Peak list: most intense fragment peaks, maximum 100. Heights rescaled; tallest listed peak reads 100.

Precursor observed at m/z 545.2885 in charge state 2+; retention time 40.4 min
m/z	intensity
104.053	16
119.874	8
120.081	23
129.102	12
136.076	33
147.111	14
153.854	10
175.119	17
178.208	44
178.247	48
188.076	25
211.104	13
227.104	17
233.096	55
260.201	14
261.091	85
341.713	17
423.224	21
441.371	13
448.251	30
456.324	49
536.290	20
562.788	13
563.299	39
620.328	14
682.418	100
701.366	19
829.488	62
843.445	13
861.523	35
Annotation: y1+ +K = 147.111, y2+ +I = 260.201, y4+ +PV = 456.324, y6+ +PE = 682.418, y6++ = 341.713, y7+ +F = 829.488, b2+ +ME = 261.091, y1-H2O+ = 129.102, a2+ = 233.096, parent-H2O++ = 536.290, internal PE = 227.104, internal PEPV = 423.224, M immonium = 104.053, F immonium = 120.081
Candidate: MEFPEPVIK 0.98
Theoretical neutral mass: 1088.5576 Da | Precursor mass error: +4.4 ppm | Matched intensity: 57% | Cleavages seen: 5 of 8 | Source protein: Uncharacterized protein (I4F81_001976, A0ACC3BN31) | Position in protein: 474-482 | Precursor neutral mass: 1088.562 Da

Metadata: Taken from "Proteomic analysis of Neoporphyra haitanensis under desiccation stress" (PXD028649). Sample organism: Pyropia haitanensis. Conditions of this sample: material: thalli; treatment: hydrated (control). The digest was prepared with trypsin. The measurements used Orbitrap Fusion Lumos as the mass spectrometer and HCD for fragmentation.